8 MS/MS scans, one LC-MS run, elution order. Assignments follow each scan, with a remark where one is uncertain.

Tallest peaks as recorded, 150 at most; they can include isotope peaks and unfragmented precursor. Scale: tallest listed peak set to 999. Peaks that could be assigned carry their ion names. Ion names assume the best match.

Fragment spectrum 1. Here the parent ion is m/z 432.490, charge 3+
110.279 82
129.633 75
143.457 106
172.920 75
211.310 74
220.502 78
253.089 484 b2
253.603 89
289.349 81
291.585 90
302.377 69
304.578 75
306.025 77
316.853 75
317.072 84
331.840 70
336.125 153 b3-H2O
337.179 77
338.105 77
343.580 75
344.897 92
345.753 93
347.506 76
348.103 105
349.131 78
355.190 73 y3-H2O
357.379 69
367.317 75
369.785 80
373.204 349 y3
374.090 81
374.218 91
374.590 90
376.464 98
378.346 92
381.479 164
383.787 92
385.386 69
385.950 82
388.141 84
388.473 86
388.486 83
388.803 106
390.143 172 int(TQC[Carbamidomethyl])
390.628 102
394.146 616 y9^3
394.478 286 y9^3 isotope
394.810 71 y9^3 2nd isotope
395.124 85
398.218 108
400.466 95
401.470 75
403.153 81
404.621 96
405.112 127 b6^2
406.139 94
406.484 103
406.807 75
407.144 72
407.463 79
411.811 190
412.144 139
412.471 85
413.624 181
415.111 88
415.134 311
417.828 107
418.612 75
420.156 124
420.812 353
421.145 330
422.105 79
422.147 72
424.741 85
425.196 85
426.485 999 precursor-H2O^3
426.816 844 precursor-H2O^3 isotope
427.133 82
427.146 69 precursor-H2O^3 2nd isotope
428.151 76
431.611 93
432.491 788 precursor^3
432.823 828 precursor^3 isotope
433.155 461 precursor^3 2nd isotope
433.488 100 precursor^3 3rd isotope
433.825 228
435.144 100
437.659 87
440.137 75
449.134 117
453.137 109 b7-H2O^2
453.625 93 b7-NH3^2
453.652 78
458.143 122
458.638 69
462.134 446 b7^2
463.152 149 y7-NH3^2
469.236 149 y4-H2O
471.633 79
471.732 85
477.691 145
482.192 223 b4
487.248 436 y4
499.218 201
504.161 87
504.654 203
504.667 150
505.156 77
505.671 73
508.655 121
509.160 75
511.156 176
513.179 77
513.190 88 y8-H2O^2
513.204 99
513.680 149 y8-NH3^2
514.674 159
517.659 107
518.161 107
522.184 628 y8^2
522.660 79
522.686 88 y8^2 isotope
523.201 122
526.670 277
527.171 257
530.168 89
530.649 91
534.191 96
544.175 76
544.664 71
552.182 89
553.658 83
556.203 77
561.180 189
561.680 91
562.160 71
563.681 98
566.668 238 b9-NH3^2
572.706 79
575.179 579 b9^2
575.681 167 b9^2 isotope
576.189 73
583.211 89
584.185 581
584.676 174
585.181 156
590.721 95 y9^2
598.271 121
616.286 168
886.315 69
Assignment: DHTQC[Carbamidomethyl]ENPEK with a calcium ion in place of two protons (+37.947 Da); the site is not settled
ID confidence: more likely than not

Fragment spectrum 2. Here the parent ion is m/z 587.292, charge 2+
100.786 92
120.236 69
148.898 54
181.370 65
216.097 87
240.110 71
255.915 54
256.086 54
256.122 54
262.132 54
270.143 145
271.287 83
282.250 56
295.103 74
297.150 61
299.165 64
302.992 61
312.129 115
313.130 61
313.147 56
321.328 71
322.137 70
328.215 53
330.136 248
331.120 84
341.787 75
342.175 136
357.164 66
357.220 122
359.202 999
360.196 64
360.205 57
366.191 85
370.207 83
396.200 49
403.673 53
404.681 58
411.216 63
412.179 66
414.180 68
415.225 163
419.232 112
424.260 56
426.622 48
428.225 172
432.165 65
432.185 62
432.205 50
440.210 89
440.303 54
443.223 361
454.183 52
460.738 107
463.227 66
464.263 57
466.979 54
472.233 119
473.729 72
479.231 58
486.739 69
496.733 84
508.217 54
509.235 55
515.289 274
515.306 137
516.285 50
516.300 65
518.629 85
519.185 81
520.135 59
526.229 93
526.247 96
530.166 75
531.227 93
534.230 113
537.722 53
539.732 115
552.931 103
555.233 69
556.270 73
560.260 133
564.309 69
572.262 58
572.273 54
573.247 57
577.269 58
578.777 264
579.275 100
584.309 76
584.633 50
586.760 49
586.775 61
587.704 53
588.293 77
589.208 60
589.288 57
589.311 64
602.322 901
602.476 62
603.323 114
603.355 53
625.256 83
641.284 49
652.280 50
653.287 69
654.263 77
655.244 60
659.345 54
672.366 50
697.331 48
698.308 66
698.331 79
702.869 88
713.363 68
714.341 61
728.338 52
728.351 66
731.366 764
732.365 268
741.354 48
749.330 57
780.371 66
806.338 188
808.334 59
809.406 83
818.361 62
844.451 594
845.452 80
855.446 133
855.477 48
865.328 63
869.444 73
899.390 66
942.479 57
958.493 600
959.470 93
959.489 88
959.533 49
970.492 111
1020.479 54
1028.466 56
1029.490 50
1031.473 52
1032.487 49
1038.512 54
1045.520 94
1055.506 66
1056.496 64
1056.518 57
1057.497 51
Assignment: no reliable match

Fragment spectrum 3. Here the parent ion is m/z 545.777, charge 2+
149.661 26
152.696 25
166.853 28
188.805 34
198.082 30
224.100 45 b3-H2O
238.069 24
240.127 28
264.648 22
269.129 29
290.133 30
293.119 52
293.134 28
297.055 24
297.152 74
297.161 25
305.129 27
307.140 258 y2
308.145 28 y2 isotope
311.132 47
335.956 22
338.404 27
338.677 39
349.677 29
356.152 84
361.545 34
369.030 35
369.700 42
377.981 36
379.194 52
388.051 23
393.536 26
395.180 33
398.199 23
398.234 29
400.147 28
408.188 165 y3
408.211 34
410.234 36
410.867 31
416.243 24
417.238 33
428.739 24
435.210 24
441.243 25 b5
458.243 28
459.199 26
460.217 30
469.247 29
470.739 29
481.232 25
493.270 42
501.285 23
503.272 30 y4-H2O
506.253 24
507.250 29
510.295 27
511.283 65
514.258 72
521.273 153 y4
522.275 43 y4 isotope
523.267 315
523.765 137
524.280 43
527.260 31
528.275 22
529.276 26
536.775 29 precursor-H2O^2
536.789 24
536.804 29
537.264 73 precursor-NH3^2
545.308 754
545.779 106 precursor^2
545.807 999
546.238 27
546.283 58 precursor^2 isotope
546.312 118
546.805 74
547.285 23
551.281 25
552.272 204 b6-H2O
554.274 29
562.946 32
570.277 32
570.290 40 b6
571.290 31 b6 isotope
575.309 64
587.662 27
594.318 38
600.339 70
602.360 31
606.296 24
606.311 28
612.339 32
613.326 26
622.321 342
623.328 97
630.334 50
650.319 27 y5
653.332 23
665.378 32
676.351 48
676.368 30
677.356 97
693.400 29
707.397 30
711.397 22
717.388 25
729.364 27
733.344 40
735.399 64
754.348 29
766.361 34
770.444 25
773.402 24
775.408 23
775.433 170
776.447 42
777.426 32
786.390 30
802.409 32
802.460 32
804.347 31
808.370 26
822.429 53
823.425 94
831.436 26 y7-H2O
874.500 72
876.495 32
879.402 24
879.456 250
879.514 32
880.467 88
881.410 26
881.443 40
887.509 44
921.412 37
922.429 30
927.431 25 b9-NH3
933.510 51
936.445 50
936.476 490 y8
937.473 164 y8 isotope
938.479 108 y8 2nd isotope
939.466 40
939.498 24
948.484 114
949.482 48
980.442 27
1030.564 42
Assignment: GPSKAEITC[Carbamidomethyl]K
ID confidence: almost certain
Chemical formula: C45H79N13O16S | Monoisotopic mass: 1089.5488 Da | Source protein: Filamin-C (FLNC, Q14315) | Taxon: Homo sapiens

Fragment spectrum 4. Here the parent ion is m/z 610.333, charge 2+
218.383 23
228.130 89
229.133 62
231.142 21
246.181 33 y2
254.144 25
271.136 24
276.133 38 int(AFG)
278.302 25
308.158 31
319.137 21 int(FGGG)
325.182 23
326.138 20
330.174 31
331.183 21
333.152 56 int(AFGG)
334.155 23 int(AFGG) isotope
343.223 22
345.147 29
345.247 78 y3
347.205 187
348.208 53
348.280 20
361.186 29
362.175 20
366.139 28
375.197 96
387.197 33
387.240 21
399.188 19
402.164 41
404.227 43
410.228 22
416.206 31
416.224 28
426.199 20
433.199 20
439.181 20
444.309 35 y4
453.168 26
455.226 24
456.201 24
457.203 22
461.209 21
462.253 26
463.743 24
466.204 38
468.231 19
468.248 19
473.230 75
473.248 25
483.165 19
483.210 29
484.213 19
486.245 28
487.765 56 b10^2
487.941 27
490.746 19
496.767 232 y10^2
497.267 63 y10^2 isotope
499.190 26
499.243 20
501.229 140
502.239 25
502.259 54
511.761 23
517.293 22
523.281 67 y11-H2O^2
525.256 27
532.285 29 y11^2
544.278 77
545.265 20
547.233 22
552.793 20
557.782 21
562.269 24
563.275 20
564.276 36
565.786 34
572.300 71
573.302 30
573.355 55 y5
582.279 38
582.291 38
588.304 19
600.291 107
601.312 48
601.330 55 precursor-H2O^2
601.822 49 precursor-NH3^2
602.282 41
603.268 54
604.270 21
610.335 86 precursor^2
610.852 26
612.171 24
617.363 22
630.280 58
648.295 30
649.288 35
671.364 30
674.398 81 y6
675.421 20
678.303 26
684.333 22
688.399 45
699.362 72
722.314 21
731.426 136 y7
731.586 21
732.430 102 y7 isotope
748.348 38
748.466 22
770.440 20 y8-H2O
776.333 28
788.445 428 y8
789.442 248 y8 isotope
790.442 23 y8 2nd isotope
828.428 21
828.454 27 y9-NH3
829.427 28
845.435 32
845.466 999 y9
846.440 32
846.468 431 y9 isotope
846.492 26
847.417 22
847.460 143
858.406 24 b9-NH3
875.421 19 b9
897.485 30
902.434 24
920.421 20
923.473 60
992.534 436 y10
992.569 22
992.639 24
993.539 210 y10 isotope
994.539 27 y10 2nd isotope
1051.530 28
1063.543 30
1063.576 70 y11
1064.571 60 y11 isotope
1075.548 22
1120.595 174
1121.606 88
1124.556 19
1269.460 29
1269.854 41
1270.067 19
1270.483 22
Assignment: RAFGGGTEVVVK
ID confidence: highly likely
Chemical formula: C54H90N16O16 | Monoisotopic mass: 1218.6721 Da

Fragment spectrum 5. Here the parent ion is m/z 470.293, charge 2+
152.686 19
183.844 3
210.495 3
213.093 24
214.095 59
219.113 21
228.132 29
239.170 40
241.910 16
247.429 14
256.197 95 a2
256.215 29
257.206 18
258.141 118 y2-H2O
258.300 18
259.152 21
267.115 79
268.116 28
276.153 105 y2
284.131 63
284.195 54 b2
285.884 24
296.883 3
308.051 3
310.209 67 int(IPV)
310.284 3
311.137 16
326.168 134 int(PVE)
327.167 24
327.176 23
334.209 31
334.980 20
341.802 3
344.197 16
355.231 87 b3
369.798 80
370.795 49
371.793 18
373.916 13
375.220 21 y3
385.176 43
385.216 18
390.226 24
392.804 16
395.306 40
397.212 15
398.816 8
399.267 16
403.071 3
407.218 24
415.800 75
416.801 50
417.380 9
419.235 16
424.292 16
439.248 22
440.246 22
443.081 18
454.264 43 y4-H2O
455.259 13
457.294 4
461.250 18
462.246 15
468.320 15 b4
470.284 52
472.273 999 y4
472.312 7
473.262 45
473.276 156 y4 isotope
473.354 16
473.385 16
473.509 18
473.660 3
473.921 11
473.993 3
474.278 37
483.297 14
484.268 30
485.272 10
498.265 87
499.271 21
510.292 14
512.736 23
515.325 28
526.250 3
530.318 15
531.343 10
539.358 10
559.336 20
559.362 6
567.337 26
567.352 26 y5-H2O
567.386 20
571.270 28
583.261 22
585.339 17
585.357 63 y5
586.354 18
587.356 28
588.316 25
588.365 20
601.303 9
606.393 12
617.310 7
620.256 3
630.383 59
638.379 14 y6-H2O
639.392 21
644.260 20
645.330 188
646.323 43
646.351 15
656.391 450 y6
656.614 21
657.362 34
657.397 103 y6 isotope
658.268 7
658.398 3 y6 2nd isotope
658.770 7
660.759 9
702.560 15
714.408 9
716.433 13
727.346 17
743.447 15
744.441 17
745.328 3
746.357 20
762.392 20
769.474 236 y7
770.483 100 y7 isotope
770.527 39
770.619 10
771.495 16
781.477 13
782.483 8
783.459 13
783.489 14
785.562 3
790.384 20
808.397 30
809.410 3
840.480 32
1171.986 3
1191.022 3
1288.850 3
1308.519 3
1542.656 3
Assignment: [Carbamidomethyl]-LLAIPVEK
ID confidence: highly likely
Chemical formula: C44H78N10O12 | Monoisotopic mass: 938.5801 Da | Source protein: WD repeat and HMG-box DNA-binding protein 1 (WDHD1, O75717) | Taxon: Homo sapiens

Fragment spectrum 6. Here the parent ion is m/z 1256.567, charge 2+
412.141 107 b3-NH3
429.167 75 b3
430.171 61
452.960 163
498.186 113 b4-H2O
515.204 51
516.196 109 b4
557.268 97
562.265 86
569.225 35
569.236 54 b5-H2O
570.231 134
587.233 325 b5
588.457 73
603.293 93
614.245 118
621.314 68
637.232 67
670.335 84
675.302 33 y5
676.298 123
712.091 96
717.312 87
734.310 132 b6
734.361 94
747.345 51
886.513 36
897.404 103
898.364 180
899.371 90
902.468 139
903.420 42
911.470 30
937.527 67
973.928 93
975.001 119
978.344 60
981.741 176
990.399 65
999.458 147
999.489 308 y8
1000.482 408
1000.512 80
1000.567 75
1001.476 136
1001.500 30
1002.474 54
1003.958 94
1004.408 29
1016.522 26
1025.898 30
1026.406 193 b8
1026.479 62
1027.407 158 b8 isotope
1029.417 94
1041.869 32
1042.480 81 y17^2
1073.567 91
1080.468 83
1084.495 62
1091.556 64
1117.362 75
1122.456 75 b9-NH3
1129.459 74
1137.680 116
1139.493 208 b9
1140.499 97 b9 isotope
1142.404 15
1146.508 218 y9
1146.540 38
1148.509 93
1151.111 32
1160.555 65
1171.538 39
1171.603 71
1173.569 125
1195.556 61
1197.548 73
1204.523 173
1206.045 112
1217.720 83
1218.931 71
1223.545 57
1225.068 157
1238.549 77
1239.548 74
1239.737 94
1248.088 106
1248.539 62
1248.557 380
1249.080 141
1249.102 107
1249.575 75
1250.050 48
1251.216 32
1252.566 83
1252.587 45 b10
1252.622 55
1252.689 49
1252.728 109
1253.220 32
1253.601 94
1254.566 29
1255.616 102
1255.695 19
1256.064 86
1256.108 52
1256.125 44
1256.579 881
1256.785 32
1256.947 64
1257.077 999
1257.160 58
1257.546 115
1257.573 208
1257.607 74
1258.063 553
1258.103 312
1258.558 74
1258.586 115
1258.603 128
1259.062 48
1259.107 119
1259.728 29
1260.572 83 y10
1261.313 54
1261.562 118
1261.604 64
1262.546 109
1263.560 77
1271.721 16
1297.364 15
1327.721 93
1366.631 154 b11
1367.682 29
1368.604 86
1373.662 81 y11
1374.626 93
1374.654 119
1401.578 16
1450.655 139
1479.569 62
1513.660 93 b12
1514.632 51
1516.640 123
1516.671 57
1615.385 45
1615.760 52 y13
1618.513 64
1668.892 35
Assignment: [Carbamidomethyl]-DQQSAFYEILNM[Oxidation]PNLNEEQR
ID confidence: more likely than not

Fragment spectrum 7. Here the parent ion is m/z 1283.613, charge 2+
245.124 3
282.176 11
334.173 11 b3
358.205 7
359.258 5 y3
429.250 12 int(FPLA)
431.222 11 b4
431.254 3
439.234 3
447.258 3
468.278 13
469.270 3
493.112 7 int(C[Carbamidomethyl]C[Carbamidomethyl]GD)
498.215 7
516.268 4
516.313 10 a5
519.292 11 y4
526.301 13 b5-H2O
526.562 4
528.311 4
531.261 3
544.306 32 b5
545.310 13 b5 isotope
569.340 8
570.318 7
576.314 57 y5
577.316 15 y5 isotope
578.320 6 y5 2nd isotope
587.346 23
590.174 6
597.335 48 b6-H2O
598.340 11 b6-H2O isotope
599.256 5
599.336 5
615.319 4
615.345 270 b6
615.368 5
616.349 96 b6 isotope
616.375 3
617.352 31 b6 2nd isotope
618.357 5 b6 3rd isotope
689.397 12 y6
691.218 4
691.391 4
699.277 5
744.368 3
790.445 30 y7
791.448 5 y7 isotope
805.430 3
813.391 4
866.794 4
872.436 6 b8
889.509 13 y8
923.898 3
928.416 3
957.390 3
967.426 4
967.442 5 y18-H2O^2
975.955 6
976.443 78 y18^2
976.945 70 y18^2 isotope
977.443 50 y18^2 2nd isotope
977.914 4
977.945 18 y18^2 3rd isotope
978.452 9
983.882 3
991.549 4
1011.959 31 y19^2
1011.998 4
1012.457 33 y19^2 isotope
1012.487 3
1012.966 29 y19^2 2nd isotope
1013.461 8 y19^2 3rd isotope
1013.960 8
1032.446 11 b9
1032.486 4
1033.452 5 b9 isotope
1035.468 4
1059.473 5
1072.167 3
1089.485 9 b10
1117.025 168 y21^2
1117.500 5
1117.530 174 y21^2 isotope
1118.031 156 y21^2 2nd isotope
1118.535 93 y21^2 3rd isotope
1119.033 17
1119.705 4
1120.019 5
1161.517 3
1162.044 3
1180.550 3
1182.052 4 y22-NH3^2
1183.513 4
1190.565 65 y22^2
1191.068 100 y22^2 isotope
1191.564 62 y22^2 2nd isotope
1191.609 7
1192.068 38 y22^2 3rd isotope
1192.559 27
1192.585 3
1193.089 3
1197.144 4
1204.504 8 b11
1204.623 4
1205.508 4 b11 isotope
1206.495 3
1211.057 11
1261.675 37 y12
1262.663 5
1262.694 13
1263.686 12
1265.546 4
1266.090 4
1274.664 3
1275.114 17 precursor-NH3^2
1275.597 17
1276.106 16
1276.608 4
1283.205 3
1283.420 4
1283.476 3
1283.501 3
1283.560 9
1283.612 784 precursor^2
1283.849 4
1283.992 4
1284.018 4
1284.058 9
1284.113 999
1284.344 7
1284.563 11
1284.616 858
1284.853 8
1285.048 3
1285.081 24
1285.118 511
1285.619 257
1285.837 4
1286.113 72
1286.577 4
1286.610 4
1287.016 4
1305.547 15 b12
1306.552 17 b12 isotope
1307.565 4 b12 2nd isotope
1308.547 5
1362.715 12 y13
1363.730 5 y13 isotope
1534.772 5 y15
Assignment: SVFPLAPC[Carbamidomethyl]C[Carbamidomethyl]GDTPSSTVTLGC[Carbamidomethyl]LVK
ID confidence: almost certain
Chemical formula: C110H180N28O36S3 | Monoisotopic mass: 2565.2277 Da

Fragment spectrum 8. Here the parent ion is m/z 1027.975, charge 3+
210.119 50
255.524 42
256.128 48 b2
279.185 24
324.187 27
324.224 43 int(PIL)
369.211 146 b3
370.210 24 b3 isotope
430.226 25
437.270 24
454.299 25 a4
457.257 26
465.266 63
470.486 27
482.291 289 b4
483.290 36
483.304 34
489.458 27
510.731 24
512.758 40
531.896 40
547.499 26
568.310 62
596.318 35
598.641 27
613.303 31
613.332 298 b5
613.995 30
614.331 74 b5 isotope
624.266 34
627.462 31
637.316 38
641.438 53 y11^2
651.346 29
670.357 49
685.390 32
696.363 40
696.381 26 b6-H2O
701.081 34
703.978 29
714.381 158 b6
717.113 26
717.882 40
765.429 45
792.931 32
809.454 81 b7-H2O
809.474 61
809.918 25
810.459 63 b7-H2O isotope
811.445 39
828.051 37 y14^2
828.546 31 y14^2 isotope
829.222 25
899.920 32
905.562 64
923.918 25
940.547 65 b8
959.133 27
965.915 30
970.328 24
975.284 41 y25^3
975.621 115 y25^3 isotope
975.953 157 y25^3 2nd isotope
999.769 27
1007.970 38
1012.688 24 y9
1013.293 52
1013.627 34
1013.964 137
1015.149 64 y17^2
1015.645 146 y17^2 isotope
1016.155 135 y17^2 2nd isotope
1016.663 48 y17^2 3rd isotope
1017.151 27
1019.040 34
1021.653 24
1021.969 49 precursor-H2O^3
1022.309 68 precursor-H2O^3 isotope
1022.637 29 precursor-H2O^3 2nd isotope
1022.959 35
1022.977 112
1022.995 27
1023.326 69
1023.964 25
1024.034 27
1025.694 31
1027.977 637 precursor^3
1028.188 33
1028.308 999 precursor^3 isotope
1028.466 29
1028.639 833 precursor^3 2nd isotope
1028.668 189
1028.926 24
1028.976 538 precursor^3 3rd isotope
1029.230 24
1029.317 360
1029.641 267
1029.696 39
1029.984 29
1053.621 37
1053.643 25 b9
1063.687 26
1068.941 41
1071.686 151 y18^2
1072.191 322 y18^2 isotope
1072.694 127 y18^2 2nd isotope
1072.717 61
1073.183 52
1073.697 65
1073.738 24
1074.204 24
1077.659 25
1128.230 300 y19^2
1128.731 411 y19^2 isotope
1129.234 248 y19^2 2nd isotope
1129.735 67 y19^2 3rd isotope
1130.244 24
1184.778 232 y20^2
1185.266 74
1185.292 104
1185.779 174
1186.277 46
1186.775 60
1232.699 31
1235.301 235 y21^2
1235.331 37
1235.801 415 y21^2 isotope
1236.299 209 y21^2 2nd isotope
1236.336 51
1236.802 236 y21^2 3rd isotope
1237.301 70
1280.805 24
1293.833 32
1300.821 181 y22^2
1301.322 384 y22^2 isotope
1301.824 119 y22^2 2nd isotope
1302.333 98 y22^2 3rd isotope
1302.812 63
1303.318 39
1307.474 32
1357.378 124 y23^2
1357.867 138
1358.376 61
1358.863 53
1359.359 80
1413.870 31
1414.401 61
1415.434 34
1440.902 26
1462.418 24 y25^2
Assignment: [Carbamidomethyl]-TPILMTILINFLIFIRILGILLSKLR
ID confidence: about even

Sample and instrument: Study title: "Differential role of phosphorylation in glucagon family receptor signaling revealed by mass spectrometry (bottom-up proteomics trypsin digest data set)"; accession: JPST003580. Organism of origin: Homo sapiens. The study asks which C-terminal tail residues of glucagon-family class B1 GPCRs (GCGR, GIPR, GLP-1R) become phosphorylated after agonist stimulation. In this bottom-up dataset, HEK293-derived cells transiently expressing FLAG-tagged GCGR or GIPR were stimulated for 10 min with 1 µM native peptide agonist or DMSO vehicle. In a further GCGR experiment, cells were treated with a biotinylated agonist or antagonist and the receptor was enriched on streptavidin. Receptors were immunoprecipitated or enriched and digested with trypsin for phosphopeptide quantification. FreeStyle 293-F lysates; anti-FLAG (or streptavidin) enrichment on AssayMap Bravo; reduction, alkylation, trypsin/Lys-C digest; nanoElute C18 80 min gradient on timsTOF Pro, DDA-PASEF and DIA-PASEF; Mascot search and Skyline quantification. Experimental condition: strain: FreeStyle 293-F; material: cells; treatment: vehicle (DMSO); time: 10 min. Protein digestion was performed with trypsin.